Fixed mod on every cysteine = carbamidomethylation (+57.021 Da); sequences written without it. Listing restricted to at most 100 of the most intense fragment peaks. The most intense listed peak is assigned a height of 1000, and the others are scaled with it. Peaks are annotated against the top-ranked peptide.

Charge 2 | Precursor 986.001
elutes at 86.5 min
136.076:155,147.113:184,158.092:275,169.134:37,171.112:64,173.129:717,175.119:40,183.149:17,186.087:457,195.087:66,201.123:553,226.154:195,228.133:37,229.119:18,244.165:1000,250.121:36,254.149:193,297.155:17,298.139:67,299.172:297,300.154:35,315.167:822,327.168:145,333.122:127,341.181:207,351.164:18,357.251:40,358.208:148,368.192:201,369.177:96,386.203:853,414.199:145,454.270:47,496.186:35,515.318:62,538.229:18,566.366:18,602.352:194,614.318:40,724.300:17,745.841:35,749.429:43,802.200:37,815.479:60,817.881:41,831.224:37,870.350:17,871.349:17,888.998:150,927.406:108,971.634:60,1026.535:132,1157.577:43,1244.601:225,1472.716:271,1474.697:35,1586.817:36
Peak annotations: 136.076 -> imm Y; 147.113 -> y1; 158.092 -> internal NA-CO; 173.129 -> a2; 186.087 -> internal NA; 201.123 -> b2; 226.154 -> y2-H2O; 228.133 -> internal LN; 229.119 -> internal ID; 244.165 -> y2; 297.155 -> b3-H2O; 298.139 -> b3-NH3; 299.172 -> internal LNA; 300.154 -> internal AID; 315.167 -> b3; 333.122 -> internal SMN; 357.251 -> y3; 358.208 -> a4; 368.192 -> b4-H2O; 369.177 -> b4-NH3; 386.203 -> b4; 414.199 -> internal NAID; 496.186 -> internal SMNY; 515.318 -> y5; 602.352 -> y6; 614.318 -> b6; 749.429 -> y7; 1026.535 -> y9; 1157.577 -> y10; 1244.601 -> y11; 1472.716 -> y13
Top candidate: SLNAIDLSMNYFSGTIPK, probability 0.99
Molecular formula: C88H139N21O28S; Calculated monoisotopic mass: 1969.9819 Da; Matched intensity: 83%; Precursor neutral mass: 1969.987 Da; Order taken from the database: S1-L2, N10-Y11, G14-T15

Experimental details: Origin (species): Arabidopsis thaliana. Conditions of this sample: strain: Col-0; material: roots; treatment: naphthyl acetic acid; dose: 5 µM; time: 3 days after treatment (17 days growth); medium: 0.3x Murashige and Skoog, 1% sucrose, liquid; extract: anti-GFP co-immunoprecipitation of crosslinked microsomes. The protease here was trypsin. Instrument of acquisition: Q Exactive.